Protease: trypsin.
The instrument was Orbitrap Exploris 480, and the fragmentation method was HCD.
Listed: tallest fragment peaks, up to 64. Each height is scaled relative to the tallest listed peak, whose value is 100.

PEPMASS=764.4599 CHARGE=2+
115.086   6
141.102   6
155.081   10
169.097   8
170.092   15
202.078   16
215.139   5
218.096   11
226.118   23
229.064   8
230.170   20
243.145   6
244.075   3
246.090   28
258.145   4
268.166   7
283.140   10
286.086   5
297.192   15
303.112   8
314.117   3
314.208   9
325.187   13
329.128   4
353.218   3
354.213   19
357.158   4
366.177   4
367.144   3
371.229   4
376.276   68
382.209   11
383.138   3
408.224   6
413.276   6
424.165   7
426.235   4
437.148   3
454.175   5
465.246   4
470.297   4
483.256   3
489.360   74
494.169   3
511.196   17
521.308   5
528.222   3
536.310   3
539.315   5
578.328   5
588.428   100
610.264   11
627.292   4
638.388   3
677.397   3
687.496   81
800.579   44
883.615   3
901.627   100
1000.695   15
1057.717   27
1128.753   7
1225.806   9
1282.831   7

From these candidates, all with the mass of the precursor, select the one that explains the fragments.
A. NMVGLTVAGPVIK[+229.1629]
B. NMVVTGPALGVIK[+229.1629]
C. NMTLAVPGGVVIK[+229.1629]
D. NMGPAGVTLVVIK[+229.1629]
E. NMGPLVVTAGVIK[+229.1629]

(D)
Matched b and y ions stand at 5 for A, 5 for B, 6 for C, 15 for D and 8 for E.

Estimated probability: 99%
Matched peaks:
y3: 588.428
y6: 901.627
y4: 687.496
y2: 489.360
y1: 376.276
y5: 800.579
b2: 246.090
y8: 1057.717
GPA internal: 226.118
tag ion: 230.170
b6-NH3: 511.196
y7: 1000.695
PAGV internal: 325.187
b7-NH3: 610.264
a2: 218.096
GP internal: 155.081
GPAG internal: 283.140
VTL internal: 314.208
y10: 1225.806
PA internal: 169.097
b2-NH3: 229.064
b3: 303.112
y9: 1128.753
y11: 1282.831
VTLV internal: 413.276
PA-CO internal: 141.102
TL internal: 215.139
PAGVTL internal: 539.315
b3-NH3: 286.086
b5-NH3: 454.175
PAGVT internal: 426.235
MGPA internal: 357.158
b7: 627.292
GVTL internal: 371.229
GVT internal: 258.145
b6: 528.222
b4-NH3: 383.138
y6-H2O: 883.615